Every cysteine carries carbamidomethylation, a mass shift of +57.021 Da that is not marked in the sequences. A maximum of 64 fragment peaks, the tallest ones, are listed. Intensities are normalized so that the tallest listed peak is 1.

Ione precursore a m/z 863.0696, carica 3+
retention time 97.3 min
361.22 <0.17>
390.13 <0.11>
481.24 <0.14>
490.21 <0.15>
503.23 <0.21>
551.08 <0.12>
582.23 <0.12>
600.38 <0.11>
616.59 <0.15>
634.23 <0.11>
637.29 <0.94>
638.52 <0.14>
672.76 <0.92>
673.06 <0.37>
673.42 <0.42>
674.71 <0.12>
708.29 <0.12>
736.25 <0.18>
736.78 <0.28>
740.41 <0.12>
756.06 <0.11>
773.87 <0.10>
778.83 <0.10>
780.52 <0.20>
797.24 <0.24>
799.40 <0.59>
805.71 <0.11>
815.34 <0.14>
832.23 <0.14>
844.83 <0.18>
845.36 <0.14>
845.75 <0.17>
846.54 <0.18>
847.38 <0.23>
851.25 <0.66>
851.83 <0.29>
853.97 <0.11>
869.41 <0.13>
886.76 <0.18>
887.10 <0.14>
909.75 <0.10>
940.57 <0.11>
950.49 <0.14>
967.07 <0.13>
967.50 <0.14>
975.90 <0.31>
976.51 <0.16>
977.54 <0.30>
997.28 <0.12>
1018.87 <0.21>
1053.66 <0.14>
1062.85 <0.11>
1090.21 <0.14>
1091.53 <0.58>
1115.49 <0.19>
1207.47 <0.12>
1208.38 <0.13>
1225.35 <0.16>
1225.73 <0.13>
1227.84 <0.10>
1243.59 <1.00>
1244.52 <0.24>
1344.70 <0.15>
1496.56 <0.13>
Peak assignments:
1243.59	b11
637.29	y5
672.76	y12(2+)
851.25	y15(2+)
1091.53	y9
975.90	b18(2+)
977.54	y8
736.78	y13(2+)
1244.52	b11 13C
847.38	y7-17
1115.49	b10
736.25	y6
361.22	y3
1344.70	y12
490.21	y4
815.34	b7
887.10	y16(2+)
1053.66	y19-18(2+)
967.07	b18-18(2+)
1496.56	b14
869.41	b8-17
634.23	b6-18
1062.85	y19(2+)
Proposed sequence: SQTFSTYADNQPGVNIQVFEGER (confidence 0.99)
PTMs: none | Monoisotopic mass: 2586.1987 Da | Mass error: -4.5 ppm | Intensity explained: 52% | Bond coverage: 11 of 22 | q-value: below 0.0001 | Protein: Uncharacterized protein (AB1Y20_001834, A0AB34K8Y4) | Protein positions: 503-525 | Species: Prymnesium parvum | Neutral mass: 2586.187 Da | Order taken from the database: S1-F4, S5-Y7, D9-N10, P12-V14, I16-Q17, G21-R23

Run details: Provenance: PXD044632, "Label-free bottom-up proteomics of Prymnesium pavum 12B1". The sample material stems from Prymnesium parvum. Proteolysis: trypsin. The measurements used Orbitrap Fusion as the mass spectrometer and CID for fragmentation. The fragment scans are low resolution (about ±0.5 m/z).